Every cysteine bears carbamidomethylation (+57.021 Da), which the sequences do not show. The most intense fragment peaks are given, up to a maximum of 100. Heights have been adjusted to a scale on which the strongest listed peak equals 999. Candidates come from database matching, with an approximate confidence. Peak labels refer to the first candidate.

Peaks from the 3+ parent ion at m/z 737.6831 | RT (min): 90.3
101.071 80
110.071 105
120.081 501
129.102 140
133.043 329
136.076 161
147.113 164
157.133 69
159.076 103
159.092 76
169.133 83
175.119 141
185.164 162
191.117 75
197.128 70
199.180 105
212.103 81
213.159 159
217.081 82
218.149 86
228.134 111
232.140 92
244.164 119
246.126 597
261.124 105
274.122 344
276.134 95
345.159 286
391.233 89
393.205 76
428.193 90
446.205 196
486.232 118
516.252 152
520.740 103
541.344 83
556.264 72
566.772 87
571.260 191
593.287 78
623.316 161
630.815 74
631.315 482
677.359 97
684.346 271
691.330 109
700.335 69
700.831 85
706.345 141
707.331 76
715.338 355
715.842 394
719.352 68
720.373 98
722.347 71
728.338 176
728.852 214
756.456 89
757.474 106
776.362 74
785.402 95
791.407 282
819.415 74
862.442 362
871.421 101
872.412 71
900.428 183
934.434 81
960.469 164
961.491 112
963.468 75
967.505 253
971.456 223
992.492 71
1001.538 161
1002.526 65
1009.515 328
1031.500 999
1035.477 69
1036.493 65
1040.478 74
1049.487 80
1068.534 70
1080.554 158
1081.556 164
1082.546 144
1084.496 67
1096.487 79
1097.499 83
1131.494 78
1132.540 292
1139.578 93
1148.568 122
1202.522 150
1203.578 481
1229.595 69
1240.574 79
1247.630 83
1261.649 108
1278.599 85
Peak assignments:
101.071,Q immonium
110.071,H immonium
120.081,F immonium
129.102,y1-H2O
133.043,C(cam) immonium
136.076,Y immonium
147.113,y1
218.149,y2
393.205,b7(2+)
486.232,b9(2+)
571.260,b5
677.359,y6
684.346,b6
785.402,b7
791.407,y7
862.442,y8
900.428,b8
971.456,b9
992.492,y9-NH3
1009.515,y9
1080.554,y10
1081.556,y10 iso1
1131.494,b10
1202.522,b11
1240.574,y11
Top candidate: HYQAALTDACAFANTNMLAK - very strong
Chemical formula: C95H147N27O30S2; Precursor mass error: +1.2 ppm; Neutral mass: 2210.027 Da

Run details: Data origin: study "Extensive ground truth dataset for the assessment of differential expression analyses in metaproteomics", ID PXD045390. The proteins were cleaved with trypsin. Instrument: Orbitrap Exploris 480 (fragmentation by HCD).